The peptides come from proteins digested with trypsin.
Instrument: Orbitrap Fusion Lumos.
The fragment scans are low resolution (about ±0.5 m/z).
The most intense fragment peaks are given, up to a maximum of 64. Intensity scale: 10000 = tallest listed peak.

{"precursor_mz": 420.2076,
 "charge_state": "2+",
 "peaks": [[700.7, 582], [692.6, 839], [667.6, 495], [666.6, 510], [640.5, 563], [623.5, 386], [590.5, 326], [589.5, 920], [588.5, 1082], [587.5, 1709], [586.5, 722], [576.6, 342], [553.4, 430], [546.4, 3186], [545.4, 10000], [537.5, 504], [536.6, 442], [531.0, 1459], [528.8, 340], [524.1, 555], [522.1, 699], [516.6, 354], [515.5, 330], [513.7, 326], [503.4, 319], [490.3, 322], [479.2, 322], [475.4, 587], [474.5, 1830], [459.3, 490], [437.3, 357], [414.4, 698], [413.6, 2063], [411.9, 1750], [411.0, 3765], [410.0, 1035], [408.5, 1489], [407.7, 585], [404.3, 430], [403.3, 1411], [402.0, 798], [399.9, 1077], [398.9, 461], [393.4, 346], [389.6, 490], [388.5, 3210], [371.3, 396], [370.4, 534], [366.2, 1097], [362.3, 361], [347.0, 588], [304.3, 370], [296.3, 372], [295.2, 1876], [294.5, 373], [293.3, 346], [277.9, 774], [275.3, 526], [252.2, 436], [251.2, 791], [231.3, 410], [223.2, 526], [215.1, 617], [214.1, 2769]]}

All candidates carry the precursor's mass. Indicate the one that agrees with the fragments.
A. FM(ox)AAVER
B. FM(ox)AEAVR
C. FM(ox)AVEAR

(A)

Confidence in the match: very high, 98%
Fragment annotation: b2 (295.2) | y2 (304.3) | b3 (366.2) | y3 (403.3) | y3 isotope (404.3) | precursor-H2O++ (411.0) | b4 (437.3) | y4 (474.5) | y4 isotope (475.4) | y5 (545.4) | y5 isotope (546.4) | y6 (692.6)